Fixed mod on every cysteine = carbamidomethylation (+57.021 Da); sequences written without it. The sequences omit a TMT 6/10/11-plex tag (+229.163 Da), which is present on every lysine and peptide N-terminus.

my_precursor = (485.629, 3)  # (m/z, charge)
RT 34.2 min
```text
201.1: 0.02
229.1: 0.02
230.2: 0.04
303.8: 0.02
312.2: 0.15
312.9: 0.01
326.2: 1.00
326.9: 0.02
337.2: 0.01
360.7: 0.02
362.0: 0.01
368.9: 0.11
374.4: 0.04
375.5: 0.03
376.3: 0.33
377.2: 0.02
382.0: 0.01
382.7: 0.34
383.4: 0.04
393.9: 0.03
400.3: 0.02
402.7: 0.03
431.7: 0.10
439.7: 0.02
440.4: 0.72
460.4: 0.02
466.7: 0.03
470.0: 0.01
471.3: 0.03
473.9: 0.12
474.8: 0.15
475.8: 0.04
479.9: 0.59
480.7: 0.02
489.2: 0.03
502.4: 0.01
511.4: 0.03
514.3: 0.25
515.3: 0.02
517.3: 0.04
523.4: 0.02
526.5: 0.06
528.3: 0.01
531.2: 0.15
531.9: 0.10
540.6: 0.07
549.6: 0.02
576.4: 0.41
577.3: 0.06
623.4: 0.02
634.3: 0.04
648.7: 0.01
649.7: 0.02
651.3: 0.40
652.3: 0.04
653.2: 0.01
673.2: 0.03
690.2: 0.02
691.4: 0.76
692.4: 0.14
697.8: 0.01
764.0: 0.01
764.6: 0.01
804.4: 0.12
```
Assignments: 376.3 -> y1 +K, 489.2 -> y2 +L, 576.4 -> y3 +S, 691.4 -> y4 +D, 804.4 -> y5 +L, 402.7 -> y5^2, 514.3 -> b3 +GLN, 651.3 -> b4 +H, 326.2 -> b4^2, 382.7 -> b5^2 +L, 440.4 -> b6^2 +D, 634.3 -> b4-NH3, 474.8 -> b7-H2O^2, 531.2 -> b8-H2O^2, 431.7 -> b6-NH3^2 or b6-H2O^2, 479.9 -> precursor-H2O^3, 377.2 -> y1 iso1, 515.3 -> b3 iso1, 577.3 -> y3 iso1, 652.3 -> b4 iso1, 692.4 -> y4 iso1
Suggested sequence: GLNHLDSLK
Certainty: very strong
PTMs: only the fixed ones | Formula: C59[13C]8H113N15[15N]2O18 | Calculated monoisotopic mass: 1453.8659 Da | Matched intensity: 80% | Backbone bonds with an ion: 6 of 8 | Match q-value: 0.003 | Cleavage: one end was not made by the enzyme | Stretches of unproven order: G1-N3

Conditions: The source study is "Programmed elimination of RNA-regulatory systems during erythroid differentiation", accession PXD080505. The study's record names Homo sapiens and Mus musculus. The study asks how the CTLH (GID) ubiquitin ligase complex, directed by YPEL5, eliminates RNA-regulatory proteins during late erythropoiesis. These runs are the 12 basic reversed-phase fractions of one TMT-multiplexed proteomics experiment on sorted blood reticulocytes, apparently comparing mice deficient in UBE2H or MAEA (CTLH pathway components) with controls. Sample conditions: material: sorted blood reticulocytes; method: TMT multiplexed, SPS-MS3 with FAIMS; fraction: BPRP fraction 10. The protease used was trypsin. Fragmentation: CID. MS2 resolution: low (0.5 m/z tolerance).